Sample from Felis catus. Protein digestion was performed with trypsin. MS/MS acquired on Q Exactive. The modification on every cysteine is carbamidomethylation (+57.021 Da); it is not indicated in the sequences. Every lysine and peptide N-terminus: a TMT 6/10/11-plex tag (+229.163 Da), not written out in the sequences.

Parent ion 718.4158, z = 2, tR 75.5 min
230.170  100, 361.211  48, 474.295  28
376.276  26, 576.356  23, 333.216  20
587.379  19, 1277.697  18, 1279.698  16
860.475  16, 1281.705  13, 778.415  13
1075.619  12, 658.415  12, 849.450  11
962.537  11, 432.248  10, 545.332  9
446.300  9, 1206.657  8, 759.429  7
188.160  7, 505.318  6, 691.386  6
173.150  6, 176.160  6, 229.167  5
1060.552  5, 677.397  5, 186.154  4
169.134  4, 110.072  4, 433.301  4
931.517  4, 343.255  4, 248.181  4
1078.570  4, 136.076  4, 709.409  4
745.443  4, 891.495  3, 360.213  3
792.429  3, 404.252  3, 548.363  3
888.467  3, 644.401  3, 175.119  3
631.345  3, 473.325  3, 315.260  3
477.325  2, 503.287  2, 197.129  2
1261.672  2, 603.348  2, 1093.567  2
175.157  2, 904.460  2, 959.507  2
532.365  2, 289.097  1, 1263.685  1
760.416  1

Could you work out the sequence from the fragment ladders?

For the precursor at m/z 718.4158 in charge state 2+, the neutral mass is 1434.817 Da.

The y series is read from the C-terminus and starts from water plus a proton (19.018):
y1 376.276: +357.258 = K(+229.16)
y2 505.318: +129.042 = E
y3 576.356: +71.038 = A
y4 691.386: +115.030 = D
y5 778.415: +87.029 = S
y6 849.450: +71.035 = A
y7 962.537: +113.087 = L/I
y8 1075.619: +113.082 = L/I
How far from the last y ion to MH+? 360.21 = M with the terminal +229.16

Starting from a proton (1.007), the b series reads from the N-terminus:
b1 361.211: +360.204 = M with the terminal +229.16
b2 474.295: +113.084 = L/I
b3 587.379: +113.084 = L/I
b4 658.415: +71.036 = A
b5 745.443: +87.028 = S
b6 860.475: +115.032 = D
b7 931.517: +71.042 = A
b8 1060.552: +129.035 = E
(MH+ - H2O) less the final b ion: 357.26 = K(+229.16)

The matched sequence, MILASDAEK, has a theoretical mass of 1434.816 Da. Caveat: nothing in these steps tells L from I.

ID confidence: 99%
Matched peaks:
230.170: intact tag
333.216: a1
361.211: b1
376.276: y1
446.300: a2
474.295: b2
505.318: y2
576.356: y3
587.379: b3
658.415: b4
691.386: y4
709.409: p-18^2
745.443: b5
778.415: y5
849.450: y6
860.475: b6
931.517: b7
962.537: y7
1060.552: b8
1075.619: y8